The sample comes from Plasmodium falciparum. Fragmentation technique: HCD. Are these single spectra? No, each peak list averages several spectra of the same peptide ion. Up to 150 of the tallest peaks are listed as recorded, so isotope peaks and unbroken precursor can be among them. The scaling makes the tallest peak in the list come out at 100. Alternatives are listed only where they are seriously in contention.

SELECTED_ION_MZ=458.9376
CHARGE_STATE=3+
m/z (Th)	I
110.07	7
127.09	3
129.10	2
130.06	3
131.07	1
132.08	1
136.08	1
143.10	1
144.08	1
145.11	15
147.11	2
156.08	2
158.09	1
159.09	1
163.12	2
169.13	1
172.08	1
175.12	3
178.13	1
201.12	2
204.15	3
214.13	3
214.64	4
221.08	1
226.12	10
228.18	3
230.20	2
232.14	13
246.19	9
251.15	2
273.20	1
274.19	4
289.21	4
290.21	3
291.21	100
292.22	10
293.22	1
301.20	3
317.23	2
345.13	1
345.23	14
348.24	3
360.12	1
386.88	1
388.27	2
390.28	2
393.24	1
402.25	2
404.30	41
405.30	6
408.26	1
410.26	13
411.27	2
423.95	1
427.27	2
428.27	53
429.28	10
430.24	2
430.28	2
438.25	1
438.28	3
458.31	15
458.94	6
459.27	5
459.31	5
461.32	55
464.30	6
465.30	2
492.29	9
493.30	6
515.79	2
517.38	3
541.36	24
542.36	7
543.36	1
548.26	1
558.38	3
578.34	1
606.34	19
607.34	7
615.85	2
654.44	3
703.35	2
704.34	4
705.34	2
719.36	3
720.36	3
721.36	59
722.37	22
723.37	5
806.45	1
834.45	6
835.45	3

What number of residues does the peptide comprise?
9 amino acid residues.

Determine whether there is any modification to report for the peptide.
Yes, report an iTRAQ 4-plex tag on the N-terminus and an iTRAQ 4-plex tag on K9.

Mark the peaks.
291.21 (y1) | 428.27 (y2) | 214.64 (y2++) | 541.36 (y3) | 654.44 (y4) | 515.79 (y7++) | 232.14 (b1) | 345.23 (b2) | 492.29 (b3) | 606.34 (b4) | 721.36 (b5) | 834.45 (b6) | 273.20 (y1-H2O) | 274.19 (y1-NH3) | 410.26 (y2-H2O) | 703.35 (b5-H2O) | 704.34 (b5-NH3) | 204.15 (a1) | 317.23 (a2) | 464.30 (a3) | 578.34 (a4) | 806.45 (a6) | 458.94 (p+++) | 251.15 (int LH) | 110.07 (imm. H) | 145.11 (cleaved tag) | 292.22 (y1 isotope) | 293.22 (y1 2nd isotope) | 411.27 (y2-H2O isotope) | 429.28 (y2 isotope) | 430.28 (y2 2nd isotope) | 459.27 (p+++ isotope) | 465.30 (a3 isotope) | 493.30 (b3 isotope) | 542.36 (y3 isotope) | 543.36 (y3 2nd isotope) | 607.34 (b4 isotope) | 705.34 (b5-NH3 isotope) | 722.37 (b5 isotope) | 723.37 (b5 2nd isotope) | 835.45 (b6 isotope)

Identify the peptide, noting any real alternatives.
{"[iTRAQ4plex]-SIFNDILHK[iTRAQ4plex]": "99%"}